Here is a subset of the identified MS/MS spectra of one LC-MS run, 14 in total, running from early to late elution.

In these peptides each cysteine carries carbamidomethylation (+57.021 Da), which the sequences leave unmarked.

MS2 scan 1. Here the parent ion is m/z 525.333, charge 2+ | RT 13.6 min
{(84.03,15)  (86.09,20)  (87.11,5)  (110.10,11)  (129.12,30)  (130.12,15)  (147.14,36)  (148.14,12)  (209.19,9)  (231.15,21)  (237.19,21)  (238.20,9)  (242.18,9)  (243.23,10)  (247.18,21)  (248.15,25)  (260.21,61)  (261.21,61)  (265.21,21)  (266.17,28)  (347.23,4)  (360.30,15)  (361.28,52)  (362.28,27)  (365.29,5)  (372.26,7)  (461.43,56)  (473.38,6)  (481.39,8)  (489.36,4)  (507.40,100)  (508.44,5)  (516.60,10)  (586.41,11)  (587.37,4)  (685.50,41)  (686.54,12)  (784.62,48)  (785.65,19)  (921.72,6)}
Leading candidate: KHVVLVAQR
Estimated confidence: almost certain, 99%
Alternatives: none
Molecular formula: C47H84N16O11
Annotation: 461.43 is y8^2; 784.62 is y7; 685.50 is y6; 266.17 is b2; 248.15 is b2-H2O; 237.19 is y4^2; 86.09 is Imm-L/I; 785.65 is y7+i; 686.54 is y6+i; 110.10 is Imm-H; 586.41 is y5; 516.60 is parent-H2O^2; 921.72 is y8; 473.38 is y4; 365.29 is b3; 587.37 is y5+i; 347.23 is b3-H2O

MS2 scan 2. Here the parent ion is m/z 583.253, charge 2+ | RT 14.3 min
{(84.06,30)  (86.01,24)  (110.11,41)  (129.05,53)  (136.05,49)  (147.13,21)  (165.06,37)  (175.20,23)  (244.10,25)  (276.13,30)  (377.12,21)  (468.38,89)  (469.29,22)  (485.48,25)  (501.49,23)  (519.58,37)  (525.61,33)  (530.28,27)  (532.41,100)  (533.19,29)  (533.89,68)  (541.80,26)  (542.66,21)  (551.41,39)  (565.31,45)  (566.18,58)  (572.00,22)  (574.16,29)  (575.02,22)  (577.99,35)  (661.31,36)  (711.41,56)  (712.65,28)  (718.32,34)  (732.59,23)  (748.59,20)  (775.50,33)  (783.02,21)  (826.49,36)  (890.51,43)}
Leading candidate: M[+15.9949]QDNEPLM[+15.9949]R
Estimated confidence: almost certain, 99%
Alternatives: none
Molecular formula: C45H76N14O18S2
Annotation: 532.41 is y4; 890.51 is y7; 661.31 is y5; 775.50 is y6; 276.13 is b2; 574.16 is parent-H2O^2; 175.20 is y1

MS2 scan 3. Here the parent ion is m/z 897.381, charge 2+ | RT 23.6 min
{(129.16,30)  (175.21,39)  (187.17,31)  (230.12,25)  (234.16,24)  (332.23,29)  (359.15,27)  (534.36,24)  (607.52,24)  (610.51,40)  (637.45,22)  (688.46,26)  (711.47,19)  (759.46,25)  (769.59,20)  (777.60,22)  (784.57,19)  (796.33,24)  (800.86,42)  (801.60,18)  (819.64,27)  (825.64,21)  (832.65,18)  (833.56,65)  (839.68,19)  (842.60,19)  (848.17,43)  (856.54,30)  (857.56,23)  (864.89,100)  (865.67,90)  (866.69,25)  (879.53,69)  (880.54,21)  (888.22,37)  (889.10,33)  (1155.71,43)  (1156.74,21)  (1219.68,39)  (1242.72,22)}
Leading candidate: NDEESPSEM[+15.9949]AGSGGLAAR
Estimated confidence: highly likely, 90%
Alternatives: none
Molecular formula: C69H112N22O32S
Annotation: 610.51 is y13^2; 1219.68 is y13; 175.21 is y1; 888.22 is parent-H2O^2; 359.15 is b3; 688.46 is y8; 759.46 is y9; 230.12 is b2

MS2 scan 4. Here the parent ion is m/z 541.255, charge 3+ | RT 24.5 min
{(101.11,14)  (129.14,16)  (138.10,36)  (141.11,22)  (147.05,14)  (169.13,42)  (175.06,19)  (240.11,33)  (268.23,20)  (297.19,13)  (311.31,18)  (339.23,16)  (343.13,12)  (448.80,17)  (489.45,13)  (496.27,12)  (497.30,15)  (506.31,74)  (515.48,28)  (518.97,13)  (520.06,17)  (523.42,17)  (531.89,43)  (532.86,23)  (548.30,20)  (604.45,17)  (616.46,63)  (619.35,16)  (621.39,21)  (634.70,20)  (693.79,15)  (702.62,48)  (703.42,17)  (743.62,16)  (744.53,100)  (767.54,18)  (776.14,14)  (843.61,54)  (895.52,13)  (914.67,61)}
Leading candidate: AM[+15.9949]NDRLDELSDAQK
Estimated confidence: highly likely, 90%
Alternatives: none
Molecular formula: C64H108N20O27S
Annotation: 702.62 is y12^2; 138.10 is y2^2; 548.30 is y5; 604.45 is b5; 129.14 is y1-H2O; 147.05 is y1; 776.14 is y13^2

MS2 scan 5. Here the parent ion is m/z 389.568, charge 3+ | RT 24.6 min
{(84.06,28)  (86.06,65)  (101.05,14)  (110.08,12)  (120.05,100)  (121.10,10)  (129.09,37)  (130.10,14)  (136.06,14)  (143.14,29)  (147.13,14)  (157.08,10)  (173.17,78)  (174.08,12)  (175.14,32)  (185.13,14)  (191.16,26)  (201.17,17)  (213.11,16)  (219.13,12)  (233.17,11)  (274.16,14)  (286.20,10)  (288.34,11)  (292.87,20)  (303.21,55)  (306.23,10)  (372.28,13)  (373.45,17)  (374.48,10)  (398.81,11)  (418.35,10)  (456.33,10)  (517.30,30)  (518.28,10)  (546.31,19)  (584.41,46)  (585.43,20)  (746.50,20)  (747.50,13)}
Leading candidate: AVISPDPALRK
Estimated confidence: highly likely, 90%
Alternatives: none
Molecular formula: C52H91N15O15
Annotation: 86.06 is Imm-L/I; 303.21 is y2; 584.41 is y5; 129.09 is y1-H2O; 143.14 is a2; 585.43 is y5+i; 292.87 is y5^2; 147.13 is y1; 398.81 is y7^2; 286.20 is y2-NH3

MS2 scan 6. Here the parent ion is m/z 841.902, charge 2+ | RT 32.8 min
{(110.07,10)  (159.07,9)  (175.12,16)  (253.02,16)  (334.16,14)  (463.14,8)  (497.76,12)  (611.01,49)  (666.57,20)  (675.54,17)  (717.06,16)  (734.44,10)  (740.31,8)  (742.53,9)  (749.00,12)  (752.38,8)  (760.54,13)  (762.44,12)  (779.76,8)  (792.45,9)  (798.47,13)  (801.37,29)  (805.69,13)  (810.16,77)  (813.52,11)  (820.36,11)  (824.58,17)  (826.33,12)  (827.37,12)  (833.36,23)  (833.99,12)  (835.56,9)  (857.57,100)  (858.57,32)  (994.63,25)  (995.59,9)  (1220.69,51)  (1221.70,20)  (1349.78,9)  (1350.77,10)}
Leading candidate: WM[+15.9949]EPEHPTAQTAIR
Estimated confidence: almost certain, 99%
Alternatives: none
Molecular formula: C73H111N21O23S
Annotation: 857.57 is y8; 1220.69 is y11; 611.01 is y11^2; 858.57 is y8+i; 994.63 is y9; 666.57 is y12-H2O^2; 1221.70 is y11+i; 675.54 is y12^2; 175.12 is y1; 334.16 is b2; 798.47 is a6; 760.54 is y7; 749.00 is y13^2; 497.76 is y9^2; 826.33 is b6; 110.07 is Imm-H; 995.59 is y9+i; 742.53 is y7-H2O; 1349.78 is y12; 463.14 is b3

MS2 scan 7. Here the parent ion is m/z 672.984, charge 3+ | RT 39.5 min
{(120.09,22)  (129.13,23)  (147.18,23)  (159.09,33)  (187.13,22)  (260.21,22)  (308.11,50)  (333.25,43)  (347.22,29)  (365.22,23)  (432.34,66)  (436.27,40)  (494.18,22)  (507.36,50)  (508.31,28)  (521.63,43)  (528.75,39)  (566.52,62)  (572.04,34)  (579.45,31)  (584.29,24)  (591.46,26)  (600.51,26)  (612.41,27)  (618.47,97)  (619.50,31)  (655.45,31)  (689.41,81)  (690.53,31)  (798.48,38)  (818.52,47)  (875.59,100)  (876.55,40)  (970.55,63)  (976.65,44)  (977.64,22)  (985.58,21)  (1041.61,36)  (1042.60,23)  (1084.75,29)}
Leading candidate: GDSRPVGEGDATGEAWVASR
Estimated confidence: almost certain, 99%
Alternatives: none
Molecular formula: C83H129N27O32
Annotation: 875.59 is y8; 618.47 is y5; 689.41 is y6; 432.34 is y4; 970.55 is b10; 818.52 is y7; 976.65 is y9; 521.63 is b11^2; 333.25 is y3; 876.55 is y8+i; 798.48 is b8; 1041.61 is b11; 572.04 is b12^2; 159.09 is Imm-W; 690.53 is y6+i; 619.50 is y5+i; 612.41 is b6; 600.51 is b13^2; 591.46 is b13-H2O^2; 1042.60 is b11+i; 260.21 is b3; 977.64 is y9+i

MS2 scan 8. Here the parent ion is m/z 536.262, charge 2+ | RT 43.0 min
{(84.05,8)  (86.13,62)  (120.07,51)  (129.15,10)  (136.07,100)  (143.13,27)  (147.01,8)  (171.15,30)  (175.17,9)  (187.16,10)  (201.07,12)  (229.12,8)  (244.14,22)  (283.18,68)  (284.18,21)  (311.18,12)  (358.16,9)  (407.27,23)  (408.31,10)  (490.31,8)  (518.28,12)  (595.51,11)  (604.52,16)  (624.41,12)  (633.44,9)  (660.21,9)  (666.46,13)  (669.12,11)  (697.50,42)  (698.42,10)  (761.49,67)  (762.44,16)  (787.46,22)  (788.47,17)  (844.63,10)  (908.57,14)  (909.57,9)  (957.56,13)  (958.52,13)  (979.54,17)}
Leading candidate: YFGAELM[+15.9949]PK
Estimated confidence: almost certain, 98%
Alternatives: none
Molecular formula: C50H74N10O14S
Annotation: 283.18 is a2; 761.49 is y7; 86.13 is Imm-L/I; 120.07 is Imm-F; 244.14 is y2; 762.44 is y7+i; 908.57 is y8; 311.18 is b2; 129.15 is y1-H2O; 909.57 is y8+i; 633.44 is y5; 147.01 is y1

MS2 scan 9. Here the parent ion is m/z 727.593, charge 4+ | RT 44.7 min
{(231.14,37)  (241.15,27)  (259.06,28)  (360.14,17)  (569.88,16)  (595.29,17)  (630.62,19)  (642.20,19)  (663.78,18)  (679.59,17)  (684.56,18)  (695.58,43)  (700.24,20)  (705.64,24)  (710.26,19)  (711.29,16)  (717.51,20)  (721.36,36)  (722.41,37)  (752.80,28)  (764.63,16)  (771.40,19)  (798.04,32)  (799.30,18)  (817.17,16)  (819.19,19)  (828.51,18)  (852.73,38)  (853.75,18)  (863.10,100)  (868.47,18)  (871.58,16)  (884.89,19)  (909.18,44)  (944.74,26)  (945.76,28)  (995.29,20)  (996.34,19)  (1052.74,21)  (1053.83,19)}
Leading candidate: EEEETGEDTALAEAHGLKEPQEAGAPAK
Estimated confidence: highly likely, 90%
Alternatives: none
Molecular formula: C121H191N33O50
Annotation: 909.18 is y18^2; 852.73 is y17^2; 231.14 is a2; 798.04 is y24^3 or b15-H2O^2; 752.80 is y15^2; 259.06 is b2; 241.15 is b2-H2O; 944.74 is y19^2; 1052.74 is y21^2; 995.29 is y20^2; 771.40 is y8; 663.78 is y20^3; 868.47 is y9; 360.14 is a3; 817.17 is y16^2

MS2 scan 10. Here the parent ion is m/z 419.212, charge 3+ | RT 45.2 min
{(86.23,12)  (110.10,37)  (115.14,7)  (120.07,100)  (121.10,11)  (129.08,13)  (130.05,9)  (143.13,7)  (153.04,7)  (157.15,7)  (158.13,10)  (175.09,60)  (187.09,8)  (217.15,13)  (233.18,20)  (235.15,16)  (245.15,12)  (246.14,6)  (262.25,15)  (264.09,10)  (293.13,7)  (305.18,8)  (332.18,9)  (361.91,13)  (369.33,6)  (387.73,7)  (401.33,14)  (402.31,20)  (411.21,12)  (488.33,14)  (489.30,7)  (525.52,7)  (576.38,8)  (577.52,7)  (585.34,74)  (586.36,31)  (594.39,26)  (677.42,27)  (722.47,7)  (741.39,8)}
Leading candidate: FLSWHPPESR
Estimated confidence: almost certain, 98%
Alternatives: none
Molecular formula: C59H82N16O15
Annotation: 120.07 is Imm-F; 585.34 is y5; 175.09 is y1; 110.10 is Imm-H; 586.36 is y5+i; 233.18 is a2; 262.25 is y2; 488.33 is y4; 361.91 is y6^2; 86.23 is Imm-L/I; 158.13 is y1-NH3; 293.13 is y5^2; 722.47 is y6; 157.15 is y1-H2O

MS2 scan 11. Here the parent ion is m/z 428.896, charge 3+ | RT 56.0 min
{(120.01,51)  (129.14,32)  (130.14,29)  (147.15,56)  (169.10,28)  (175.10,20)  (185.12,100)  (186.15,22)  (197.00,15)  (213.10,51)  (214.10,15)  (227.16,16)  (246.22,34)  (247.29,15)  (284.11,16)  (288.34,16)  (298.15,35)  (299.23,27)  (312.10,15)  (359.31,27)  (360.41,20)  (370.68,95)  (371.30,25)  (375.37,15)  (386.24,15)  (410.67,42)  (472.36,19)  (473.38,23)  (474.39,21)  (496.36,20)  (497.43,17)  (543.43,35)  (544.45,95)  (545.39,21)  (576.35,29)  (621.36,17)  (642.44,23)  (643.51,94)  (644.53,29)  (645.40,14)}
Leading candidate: LFSTFIHTYR
Estimated confidence: highly likely, 90%
Alternatives: none
Molecular formula: C62H89N15O15
Annotation: 120.01 is Imm-F; 576.35 is y4; 175.10 is y1

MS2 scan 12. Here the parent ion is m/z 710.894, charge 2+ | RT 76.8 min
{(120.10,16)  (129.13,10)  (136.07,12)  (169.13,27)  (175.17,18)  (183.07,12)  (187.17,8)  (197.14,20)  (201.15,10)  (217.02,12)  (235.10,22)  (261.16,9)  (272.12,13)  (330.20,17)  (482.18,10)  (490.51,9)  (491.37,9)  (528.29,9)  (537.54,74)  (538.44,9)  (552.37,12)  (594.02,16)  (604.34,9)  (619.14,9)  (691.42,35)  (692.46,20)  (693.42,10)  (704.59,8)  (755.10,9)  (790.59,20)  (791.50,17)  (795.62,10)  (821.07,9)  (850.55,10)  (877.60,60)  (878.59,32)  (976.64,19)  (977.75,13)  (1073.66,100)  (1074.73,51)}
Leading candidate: FSLPVSVSLQTSR
Estimated confidence: almost certain, 99%
Alternatives: none
Molecular formula: C63H105N17O20
Annotation: 1073.66 is y10; 537.54 is y10^2; 877.60 is y8; 1074.73 is y10+i; 691.42 is y6; 878.59 is y8+i; 235.10 is b2; 692.46 is y6+i; 790.59 is y7; 976.64 is y9; 175.17 is y1; 330.20 is b3-H2O; 594.02 is y11^2; 977.75 is y9+i; 604.34 is y5

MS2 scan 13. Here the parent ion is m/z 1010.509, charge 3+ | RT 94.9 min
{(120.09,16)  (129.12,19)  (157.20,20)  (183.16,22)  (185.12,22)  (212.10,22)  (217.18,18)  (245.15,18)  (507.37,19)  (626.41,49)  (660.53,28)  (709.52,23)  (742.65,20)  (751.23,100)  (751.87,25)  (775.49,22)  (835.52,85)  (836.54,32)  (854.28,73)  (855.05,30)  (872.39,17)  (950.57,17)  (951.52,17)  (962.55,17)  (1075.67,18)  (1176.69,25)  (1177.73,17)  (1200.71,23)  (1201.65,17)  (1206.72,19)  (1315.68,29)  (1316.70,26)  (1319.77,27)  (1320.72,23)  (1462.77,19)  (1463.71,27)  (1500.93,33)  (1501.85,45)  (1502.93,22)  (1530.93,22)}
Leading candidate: GEKLPEGM[+15.9949]SFGGIPIPNLTNWDAQLNSK
Estimated confidence: highly likely, 90%
Alternatives: none
Molecular formula: C134H209N35O43S
Annotation: 751.23 is y13^2; 626.41 is a6; 1500.93 is y13; 660.53 is y6; 1319.77 is b13; 1176.69 is y10; 1320.72 is b13+i; 775.49 is y7; 129.12 is y1-H2O; 507.37 is b5-H2O; 1206.72 is b12; 1075.67 is y9; 217.18 is y2-NH3; 1177.73 is y10+i; 120.09 is Imm-F

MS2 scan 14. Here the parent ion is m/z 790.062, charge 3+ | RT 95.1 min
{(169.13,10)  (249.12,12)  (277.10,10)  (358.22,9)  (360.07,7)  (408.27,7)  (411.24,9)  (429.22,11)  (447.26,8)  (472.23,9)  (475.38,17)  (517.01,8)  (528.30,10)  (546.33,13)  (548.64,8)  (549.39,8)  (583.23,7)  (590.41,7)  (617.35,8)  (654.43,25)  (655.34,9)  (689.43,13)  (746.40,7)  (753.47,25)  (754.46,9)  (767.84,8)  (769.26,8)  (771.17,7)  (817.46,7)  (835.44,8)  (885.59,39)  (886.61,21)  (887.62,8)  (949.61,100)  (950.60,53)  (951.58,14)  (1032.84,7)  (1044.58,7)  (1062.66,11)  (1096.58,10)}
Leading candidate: EFTSVAEALGGPLM[+15.9949]PVVAM[+15.9949]NFR
Estimated confidence: highly likely, 90%
Alternatives: none
Molecular formula: C105H166N26O32S2
Annotation: 949.61 is y8; 950.60 is y8+i; 753.47 is y6; 654.43 is y5; 475.38 is y8^2; 546.33 is b5-H2O; 249.12 is a2; 1062.66 is b11; 1096.58 is y9; 277.10 is b2; 655.34 is y5+i; 754.46 is y6+i; 447.26 is b4-H2O; 835.44 is b8; 617.35 is b6-H2O; 767.84 is y14^2; 817.46 is b8-H2O; 746.40 is b7-H2O; 583.23 is y4; 1044.58 is b11-H2O

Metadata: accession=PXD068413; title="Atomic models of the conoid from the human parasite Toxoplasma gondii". The sample comes from Toxoplasma gondii. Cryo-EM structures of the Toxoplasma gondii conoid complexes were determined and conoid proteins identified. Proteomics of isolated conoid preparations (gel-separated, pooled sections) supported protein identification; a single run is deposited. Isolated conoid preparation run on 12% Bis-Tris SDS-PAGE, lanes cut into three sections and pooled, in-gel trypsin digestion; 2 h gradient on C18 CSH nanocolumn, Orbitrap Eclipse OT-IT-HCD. Proteolytic enzyme: trypsin. Spectra were acquired on Orbitrap Eclipse. Fragment tolerance: 0.5 m/z.